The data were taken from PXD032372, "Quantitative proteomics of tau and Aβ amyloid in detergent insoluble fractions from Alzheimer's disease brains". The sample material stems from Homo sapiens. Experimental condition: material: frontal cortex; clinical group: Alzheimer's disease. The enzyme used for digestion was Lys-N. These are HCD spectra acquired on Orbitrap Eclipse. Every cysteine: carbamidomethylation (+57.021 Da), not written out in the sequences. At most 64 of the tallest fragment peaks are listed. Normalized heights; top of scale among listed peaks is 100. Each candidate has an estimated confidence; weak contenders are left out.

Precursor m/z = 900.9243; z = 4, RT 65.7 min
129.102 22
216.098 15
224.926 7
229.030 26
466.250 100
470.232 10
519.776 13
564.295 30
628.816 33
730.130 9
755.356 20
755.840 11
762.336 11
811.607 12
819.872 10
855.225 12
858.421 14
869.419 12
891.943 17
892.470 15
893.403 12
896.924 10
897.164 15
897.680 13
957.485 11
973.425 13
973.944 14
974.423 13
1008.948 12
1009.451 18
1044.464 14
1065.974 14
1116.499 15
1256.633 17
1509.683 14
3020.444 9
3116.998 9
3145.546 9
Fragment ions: 216.098 [int TN], 466.250 [y(4)+], 470.232 [b(8)-H2O++], 519.776 [b(9)-H2O++], 564.295 [b(10)++], 628.816 [b(11)++], 755.356 [y(13)++], 819.872 [y(14)++], 869.419 [y(7)+], 893.403 [y(15)++], 957.485 [b(8)+], 973.425 [y(16)++], 1008.948 [y(17)++], 1009.451 [y(17)++ isotope], 1065.974 [y(18)++], 1116.499 [y(19)++], 1256.633 [b(11)+], 1509.683 [y(13)+], 3020.444 [b(26)+]
Call: KAYHEQLSVAEITNACFEPANQMVKCDPRHG
Posterior probability: 0.90
Modifications: only the fixed ones; Molecular formula: C153H238N46O49S3; Precursor mass error: -0.7 ppm; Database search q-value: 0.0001